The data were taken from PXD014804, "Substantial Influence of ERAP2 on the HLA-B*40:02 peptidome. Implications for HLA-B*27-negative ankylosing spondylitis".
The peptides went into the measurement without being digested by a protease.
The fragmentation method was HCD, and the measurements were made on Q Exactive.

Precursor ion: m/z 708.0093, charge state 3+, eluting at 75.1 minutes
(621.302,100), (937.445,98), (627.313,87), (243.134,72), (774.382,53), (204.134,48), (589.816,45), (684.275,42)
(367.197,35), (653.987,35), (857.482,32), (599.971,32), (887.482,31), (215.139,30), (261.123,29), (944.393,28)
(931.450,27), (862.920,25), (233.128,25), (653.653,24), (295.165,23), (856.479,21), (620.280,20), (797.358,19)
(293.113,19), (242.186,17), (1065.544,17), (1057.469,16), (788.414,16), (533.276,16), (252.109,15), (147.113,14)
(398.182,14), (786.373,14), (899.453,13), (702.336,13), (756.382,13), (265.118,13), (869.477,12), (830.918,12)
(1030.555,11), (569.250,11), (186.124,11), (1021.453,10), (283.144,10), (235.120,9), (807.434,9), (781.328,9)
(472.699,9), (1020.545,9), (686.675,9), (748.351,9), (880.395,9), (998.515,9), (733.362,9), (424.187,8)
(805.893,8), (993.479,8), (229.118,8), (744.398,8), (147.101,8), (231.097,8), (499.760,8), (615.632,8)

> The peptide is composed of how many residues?
Its length is 17 residues.

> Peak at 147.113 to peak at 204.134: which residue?
The gap amounts to 57.021; the matching residue is glycine (G) at residue mass 57.021.

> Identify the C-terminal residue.
K, that is, lysine.

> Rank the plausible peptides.
YPHNGM[Oxidation]IDLKYFPYYGK, very high

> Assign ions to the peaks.
621.30 -> y15+++, 937.45 -> y7, 627.31 -> y5, 774.38 -> y6, 204.13 -> y2, 589.82 -> y9++, 367.20 -> y3, 653.99 -> y16+++ isotope, 261.12 -> b2, 944.39 -> b8, 931.45 -> y15++, 862.92 -> y14++, 233.13 -> a2, 653.65 -> y16+++, 242.19 -> int. LK, 1065.54 -> y8, 1057.47 -> b9, 533.28 -> y8++, 252.11 -> int. HN, 147.11 -> y1, 398.18 -> b3, 899.45 -> y15-CH4SO++, 702.34 -> precursor-NH3+++, 830.92 -> y14-CH4SO++, 569.25 -> b5, 186.12 -> y2-H2O, 235.12 -> int. PH, 472.70 -> b8++, 686.68 -> precursor-CH4SO+++, 748.35 -> b12++, 880.40 -> b8-CH4SO, 424.19 -> int. PYY, 805.89 -> y13++, 993.48 -> b9-CH4SO, 229.12 -> int. ID